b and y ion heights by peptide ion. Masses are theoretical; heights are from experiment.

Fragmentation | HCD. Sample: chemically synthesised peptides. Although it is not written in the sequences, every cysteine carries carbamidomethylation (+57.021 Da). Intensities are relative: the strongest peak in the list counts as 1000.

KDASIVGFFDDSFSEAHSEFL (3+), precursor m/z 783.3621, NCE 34
132.102|923 [y(1)]
244.129|248 [b(2)]
279.170|1000 [y(2)]
315.166|151 [b(3)]
402.198|96 [b(4)]
483.258|56 [b(9)^2]
515.282|339 [b(5)]
614.351|354 [b(6)]
632.304|285 [y(5)]
671.372|500 [b(7)]
703.341|181 [y(6)]
818.441|472 [b(8)]
832.384|91 [y(7)]
919.416|351 [y(8)]
965.509|145 [b(9)]
1035.458|87 [b(19)^2]
1066.484|143 [y(9)]
1080.536|87 [b(10)]
1153.516|95 [y(10)]
1195.563|82 [b(11)]

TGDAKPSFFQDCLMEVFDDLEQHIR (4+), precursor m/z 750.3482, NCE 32
159.076|539 [b(2)]
175.119|641 [y(1)]
274.103|340 [b(3)]
288.203|326 [y(2)]
345.140|257 [b(4)]
398.227|222 [y(6)^2]
425.262|325 [y(3)]
455.741|110 [y(7)^2]
513.254|134 [y(8)^2]
553.320|432 [y(4)]
586.788|408 [y(9)^2]
636.323|363 [y(10)^2]
682.363|589 [y(5)]
700.844|386 [y(11)^2]
766.364|564 [y(12)^2]
795.447|419 [y(6)]
804.389|858 [b(8)]
910.474|455 [y(7)]
951.457|494 [b(9)]
1025.501|715 [y(8)]
1172.569|1000 [y(9)]
1271.638|380 [y(10)]
1400.680|300 [y(11)]
1531.721|153 [y(12)]

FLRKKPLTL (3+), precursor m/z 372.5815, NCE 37
132.102|1000 [y(1)]
233.150|112 [y(2)]
261.160|129 [b(2)]
337.229|216 [b(5)^2]
385.755|169 [b(6)^2]
417.261|390 [b(3)]
428.292|650 [y(7)^2]
442.297|51 [b(7)^2]
484.834|56 [y(8)^2]
492.821|26 [b(8)^2]
545.356|440 [b(4)]
673.451|708 [b(5)]
770.504|61 [b(6)]
855.577|51 [y(7)]

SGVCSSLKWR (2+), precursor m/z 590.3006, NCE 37
145.061|98 [b(2)]
175.119|260 [y(1)]
244.129|160 [b(3)]
345.208|16 [y(5)^2]
361.198|229 [y(2)]
388.724|48 [y(6)^2]
404.160|25 [b(4)]
468.740|295 [y(7)^2]
489.293|208 [y(3)]
518.274|66 [y(8)^2]
546.785|60 [y(9)^2]
602.377|145 [y(4)]
689.409|364 [y(5)]
776.441|788 [y(6)]
936.472|1000 [y(7)]
1035.540|47 [y(8)]
1092.562|15 [y(9)]

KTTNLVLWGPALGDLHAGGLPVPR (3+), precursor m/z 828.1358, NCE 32
175.119|74 [y(1)]
186.124|34 [y(3)^2]
230.150|79 [b(2)]
272.172|340 [y(2)]
331.198|44 [b(3)]
371.240|29 [y(3)]
445.241|58 [b(4)]
452.262|469 [y(9)^2]
468.293|438 [y(4)]
507.293|29 [b(9)^2]
508.804|207 [y(10)^2]
555.819|20 [b(10)^2]
558.325|228 [b(5)]
566.317|37 [y(11)^2]
581.377|58 [y(5)]
591.338|20 [b(11)^2]
594.828|145 [y(12)^2]
638.398|129 [y(6)]
647.880|8 [b(12)^2]
651.370|168 [y(13)^2]
657.393|304 [b(6)]
676.390|17 [b(13)^2]
686.888|49 [y(14)^2]
695.420|858 [y(7)]
733.904|21 [b(14)^2]
735.415|563 [y(15)^2]
763.926|971 [y(16)^2]
766.457|1000 [y(8)]
770.477|290 [b(7)]
790.446|9 [b(15)^2]
856.965|555 [y(17)^2]
858.975|90 [b(16)^2]
894.494|50 [b(17)^2]
903.516|473 [y(9)]
913.507|350 [y(18)^2]
923.005|11 [b(18)^2]
951.515|20 [b(19)^2]
956.556|207 [b(8)]
963.041|111 [y(19)^2]
1008.057|21 [b(20)^2]
1013.578|147 [b(9)]
1016.600|187 [y(10)]
1056.584|6 [b(21)^2]
1076.605|20 [y(21)^2]
1106.118|13 [b(22)^2]
1127.129|20 [y(22)^2]
1131.627|103 [y(11)]
1177.653|19 [y(23)^2]
1181.668|55 [b(11)]
1188.648|433 [y(12)]
1294.752|32 [b(12)]
1301.732|106 [y(13)]
1372.770|48 [y(14)]
1466.800|60 [b(14)]
1469.822|112 [y(15)]
1526.844|161 [y(16)]
1579.884|61 [b(15)]
1712.923|54 [y(17)]
1826.007|21 [y(18)]

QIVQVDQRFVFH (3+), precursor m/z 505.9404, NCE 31
156.077|1000 [y(1)]
242.150|64 [b(2)]
303.145|268 [y(2)]
341.218|47 [b(3)]
353.195|18 [y(5)^2]
402.214|26 [y(3)]
417.224|763 [y(6)^2]
474.738|201 [y(7)^2]
524.272|335 [y(8)^2]
588.301|384 [y(9)^2]
637.836|437 [y(10)^2]
680.872|18 [b(11)^2]
694.378|25 [y(11)^2]
705.383|17 [y(5)]
833.442|62 [y(6)]
948.469|68 [y(7)]
1047.537|66 [y(8)]
1175.596|9 [y(9)]

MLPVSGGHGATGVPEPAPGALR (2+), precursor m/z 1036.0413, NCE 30
175.119|97 [y(1)]
245.132|75 [b(2)]
288.203|17 [y(2)]
342.185|52 [b(3)]
359.240|10 [y(3)]
441.253|12 [b(4)]
513.314|204 [y(5)]
642.328|15 [b(7)]
681.404|469 [y(7)]
715.381|89 [y(15)^2]
743.892|15 [y(16)^2]
772.402|38 [y(17)^2]
779.387|122 [b(8)]
810.447|19 [y(8)]
815.918|173 [y(18)^2]
836.408|53 [b(9)]
865.453|32 [y(19)^2]
892.443|41 [b(20)^2]
907.500|986 [y(9)]
913.979|1000 [y(20)^2]
970.521|50 [y(21)^2]
1006.568|58 [y(10)]
1008.493|49 [b(11)]
1063.589|184 [y(11)]
1065.515|56 [b(12)]
1164.583|369 [b(13)]
1235.674|107 [y(13)]
1292.696|311 [y(14)]
1390.678|68 [b(15)]
1429.755|66 [y(15)]
1486.776|15 [y(16)]
1487.731|16 [b(16)]
1543.798|74 [y(17)]
1558.768|14 [b(17)]
1630.830|91 [y(18)]
1826.951|12 [y(20)]

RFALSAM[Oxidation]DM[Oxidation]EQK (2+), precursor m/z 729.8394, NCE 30
147.113|726 [y(1)]
275.171|748 [y(2)]
375.214|178 [b(3)]
397.205|61 [b(7)^2]
404.214|91 [y(3)]
454.718|253 [b(8)^2]
488.298|605 [b(4)]
528.236|267 [b(9)^2]
551.249|716 [y(4)]
575.330|298 [b(5)]
646.367|429 [b(6)]
793.403|270 [b(7)]
908.429|1000 [b(8)]
971.381|83 [y(8)]
1055.465|289 [b(9)]
1184.507|792 [b(10)]
1312.566|209 [b(11)]

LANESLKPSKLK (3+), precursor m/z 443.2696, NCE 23
147.113|41 [y(1)]
185.128|193 [b(2)]
260.197|18 [y(2)]
286.692|26 [y(5)^2]
299.171|18 [b(3)]
350.739|14 [y(6)^2]
428.214|15 [b(4)]
450.797|62 [y(8)^2]
515.246|35 [b(5)]
515.319|45 [y(9)^2]
572.340|970 [y(10)^2]
607.859|1000 [y(11)^2]
628.330|19 [b(6)]

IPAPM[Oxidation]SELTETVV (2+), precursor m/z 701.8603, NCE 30
118.086|148 [y(1)]
211.144|300 [b(2)]
217.155|513 [y(2)]
742.344|412 [b(7)]
855.428|1000 [b(8)]
956.476|747 [b(9)]
1085.518|577 [b(10)]
1186.566|351 [b(11)]